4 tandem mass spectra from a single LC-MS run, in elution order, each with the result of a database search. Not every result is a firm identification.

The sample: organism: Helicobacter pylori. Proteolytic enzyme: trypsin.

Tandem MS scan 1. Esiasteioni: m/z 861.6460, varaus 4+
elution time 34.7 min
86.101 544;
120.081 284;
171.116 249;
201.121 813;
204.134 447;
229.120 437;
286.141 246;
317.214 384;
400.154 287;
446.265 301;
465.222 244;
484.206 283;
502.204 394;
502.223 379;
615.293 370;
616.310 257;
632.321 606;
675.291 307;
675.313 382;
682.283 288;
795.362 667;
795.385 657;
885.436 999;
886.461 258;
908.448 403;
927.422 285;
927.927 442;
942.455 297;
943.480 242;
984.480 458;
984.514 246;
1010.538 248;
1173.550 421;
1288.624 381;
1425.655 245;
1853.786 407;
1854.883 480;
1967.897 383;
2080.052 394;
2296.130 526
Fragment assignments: nothing assigned
Assignment: none found

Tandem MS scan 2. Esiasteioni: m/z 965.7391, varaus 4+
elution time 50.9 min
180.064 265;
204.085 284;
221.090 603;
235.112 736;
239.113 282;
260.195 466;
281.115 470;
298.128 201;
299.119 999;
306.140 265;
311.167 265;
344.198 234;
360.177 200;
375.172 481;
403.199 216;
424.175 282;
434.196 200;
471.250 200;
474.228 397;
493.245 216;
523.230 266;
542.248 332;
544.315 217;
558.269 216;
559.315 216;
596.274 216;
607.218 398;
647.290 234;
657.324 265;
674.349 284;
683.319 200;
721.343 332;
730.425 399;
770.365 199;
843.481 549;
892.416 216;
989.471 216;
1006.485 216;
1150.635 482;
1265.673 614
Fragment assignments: nothing assigned
Assignment: not identified

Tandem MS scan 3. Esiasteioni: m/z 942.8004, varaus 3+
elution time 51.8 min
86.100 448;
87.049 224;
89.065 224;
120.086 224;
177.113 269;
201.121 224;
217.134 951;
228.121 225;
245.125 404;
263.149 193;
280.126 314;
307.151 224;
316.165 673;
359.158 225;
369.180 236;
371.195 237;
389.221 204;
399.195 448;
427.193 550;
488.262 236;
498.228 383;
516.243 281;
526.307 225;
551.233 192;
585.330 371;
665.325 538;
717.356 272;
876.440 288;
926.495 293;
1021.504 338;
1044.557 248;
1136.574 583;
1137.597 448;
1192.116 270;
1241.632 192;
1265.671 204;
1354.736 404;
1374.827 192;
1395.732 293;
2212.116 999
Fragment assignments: 245.125 y4-H2O 2+; 280.126 b3-H2O; 316.165 internal-APF; 427.193 b4-H2O; 498.228 b5-H2O; 516.243 b5; 665.325 y6; 1021.504 y18 2+; 1136.574 y10; 2212.116 y20
Assignment: EAPFAVGLFAGEMLEKPNFLSASLC[Carbamidomethyl]K [0.60]

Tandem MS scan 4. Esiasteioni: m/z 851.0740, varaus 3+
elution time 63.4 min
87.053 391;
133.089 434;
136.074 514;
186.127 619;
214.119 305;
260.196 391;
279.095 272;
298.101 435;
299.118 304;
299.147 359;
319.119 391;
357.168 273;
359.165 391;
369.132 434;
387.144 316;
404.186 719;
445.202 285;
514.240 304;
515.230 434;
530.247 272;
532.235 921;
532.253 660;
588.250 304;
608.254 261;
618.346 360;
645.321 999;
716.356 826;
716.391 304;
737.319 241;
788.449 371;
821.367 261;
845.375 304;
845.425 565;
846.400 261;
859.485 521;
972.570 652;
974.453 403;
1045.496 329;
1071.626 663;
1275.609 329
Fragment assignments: 186.127 a2; 214.119 b2; 260.196 y2; 618.346 y5; 716.391 y13 2+; 845.425 precursor-NH3 3+
Assignment: NVWC[Carbamidomethyl]ANFNGGM[Oxidation]QVVLAGVKDDLK [0.40]